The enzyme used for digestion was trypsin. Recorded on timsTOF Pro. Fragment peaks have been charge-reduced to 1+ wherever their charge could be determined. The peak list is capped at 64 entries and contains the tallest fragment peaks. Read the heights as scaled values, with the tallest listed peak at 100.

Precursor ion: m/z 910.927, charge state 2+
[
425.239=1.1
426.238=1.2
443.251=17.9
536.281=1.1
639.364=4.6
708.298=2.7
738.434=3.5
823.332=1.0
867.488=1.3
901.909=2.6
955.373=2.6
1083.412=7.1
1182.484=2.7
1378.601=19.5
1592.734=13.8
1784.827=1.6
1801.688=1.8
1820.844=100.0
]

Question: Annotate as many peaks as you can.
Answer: 708.298 (y6), 823.332 (y7 +D), 1083.412 (y9 +EM), 1182.484 (y10 +V), 1378.601 (y12 +PV), 1592.734 (y13 +K[hydroxyisobutyryl]), 443.251 (b3 +VEK[hydroxyisobutyryl]), 639.364 (b5 +PV), 738.434 (b6 +V), 867.488 (b7 +E), 425.239 (b3-H2O), 901.909 (precursor-H2O++), 1820.844 (precursor)

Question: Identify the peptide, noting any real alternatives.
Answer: VEK[hydroxyisobutyryl]PVVEMDGDEMTR (90%)

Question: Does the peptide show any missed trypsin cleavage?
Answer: None.

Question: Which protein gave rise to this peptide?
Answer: Isocitrate dehydrogenase [NADP], mitochondrial (Idh2, P54071), residues 46 to 60.

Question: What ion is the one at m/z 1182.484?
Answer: m/z: 1182.484 | Ion: y10 | Description: the last 10 residues (VEMDGDEMTR), charge 1+

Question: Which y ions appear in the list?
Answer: y6, y7, y9, y10, y12 and y13.